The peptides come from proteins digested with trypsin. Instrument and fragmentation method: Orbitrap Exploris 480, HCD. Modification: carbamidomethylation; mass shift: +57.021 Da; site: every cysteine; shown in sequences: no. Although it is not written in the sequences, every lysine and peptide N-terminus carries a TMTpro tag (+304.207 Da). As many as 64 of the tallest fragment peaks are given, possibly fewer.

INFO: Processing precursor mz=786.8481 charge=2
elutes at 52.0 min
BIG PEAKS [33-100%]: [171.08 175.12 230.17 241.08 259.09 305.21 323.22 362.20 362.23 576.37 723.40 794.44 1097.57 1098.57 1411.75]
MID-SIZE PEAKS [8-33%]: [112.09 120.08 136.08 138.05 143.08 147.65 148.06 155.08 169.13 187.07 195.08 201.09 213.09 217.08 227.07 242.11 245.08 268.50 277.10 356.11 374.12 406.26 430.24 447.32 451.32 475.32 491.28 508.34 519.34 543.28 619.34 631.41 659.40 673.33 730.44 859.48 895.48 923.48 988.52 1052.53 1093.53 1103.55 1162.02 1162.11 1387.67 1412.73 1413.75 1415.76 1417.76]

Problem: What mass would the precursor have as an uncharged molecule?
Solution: By the relation M = (m/z − 1.00728) × 2, M is 1571.682 Da.

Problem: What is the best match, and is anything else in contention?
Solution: TLGM[Oxidation]AEEDEEE
Probability correct: 99%

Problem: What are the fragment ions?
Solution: y1 = 148.06; y2-H2O = 259.09; y2 = 277.10; tag ion = 305.21; EED-H2O internal = 356.11; EED internal = 374.12; b1 = 406.26; b2 = 519.34; b3 = 576.37; b4-CH4SO = 659.40; b4 = 723.40; b5-CH4SO = 730.44; b5 = 794.44; b6-CH4SO = 859.48; b6 = 923.48; b7-CH4SO = 988.52; b7 = 1052.53; b8-CH4SO = 1103.55